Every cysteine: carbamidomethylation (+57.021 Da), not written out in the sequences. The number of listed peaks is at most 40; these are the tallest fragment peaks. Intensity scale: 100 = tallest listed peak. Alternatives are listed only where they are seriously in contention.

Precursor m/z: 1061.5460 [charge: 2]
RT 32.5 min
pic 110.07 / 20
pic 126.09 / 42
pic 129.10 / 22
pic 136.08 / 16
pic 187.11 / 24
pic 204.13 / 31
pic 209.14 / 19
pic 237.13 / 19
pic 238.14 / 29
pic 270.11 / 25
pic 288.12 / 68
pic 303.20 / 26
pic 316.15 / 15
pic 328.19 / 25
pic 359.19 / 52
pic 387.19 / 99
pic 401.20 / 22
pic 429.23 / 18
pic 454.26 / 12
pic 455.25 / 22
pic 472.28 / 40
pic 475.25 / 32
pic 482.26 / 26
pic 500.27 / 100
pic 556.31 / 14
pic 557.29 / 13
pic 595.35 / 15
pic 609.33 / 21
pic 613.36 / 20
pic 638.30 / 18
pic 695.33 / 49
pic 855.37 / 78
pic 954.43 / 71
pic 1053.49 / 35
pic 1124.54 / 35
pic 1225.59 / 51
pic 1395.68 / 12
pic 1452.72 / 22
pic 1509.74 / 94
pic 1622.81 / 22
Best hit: ATDVLIGGK[Acetyl]TAVVCGYGDVGK
Reliability: 99%
Monoisotopic mass: 2121.0776 Da
Error: -0.1 ppm
Share of listed intensity explained: 86%
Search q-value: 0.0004
Protein: Adenosylhomocysteinase (ahcY, Q9KZM1)
Protein positions: 258-278
Organism: Streptomyces coelicolor
Observed mass: 2121.077 Da
Stretches of unproven order: A1-D3, G15-Y16, G17-D18, G20-K21
Labelled peaks: y2 204.13, y3 303.20, y5 475.25, y7 695.33, y8 855.37, y9 954.43, y10 1053.49, y11 1124.54, y12 1225.59, y13 1395.68, y14 1452.72, y15 1509.74, y16 1622.81, b3 288.12, b4 387.19, b5 500.27, b6 613.36, y1-H2O 129.10, y2-NH3 187.11, y4-NH3 401.20, b3-H2O 270.11, b5-H2O 482.26, b6-H2O 595.35, a4 359.19, a5 472.28, int. TDV 316.15, int. DVL 328.19, int. TDVL 429.23, K(ac)-NH3 immonium 126.09, Y immonium 136.08

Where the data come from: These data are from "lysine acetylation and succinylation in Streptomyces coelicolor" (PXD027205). The sample analysed here came from Streptomyces coelicolor. The study maps lysine acetylation and succinylation in Streptomyces coelicolor and tests how deleting the sirtuin-type deacylases CobB1 and CobB2 changes them. Wild type was profiled for the acetylome, and wild type, ∆SccobB1 and ∆SccobB2 were quantified in three biological replicates after antibody enrichment of acetylated or succinylated peptides. Experimental condition: strain: M145; material: mycelium cells; medium: TSB with 50 mM glucose; time: log phase, 2 days. Proteins were subjected to digestion with trypsin. Acquisition: HCD on Q Exactive HF-X.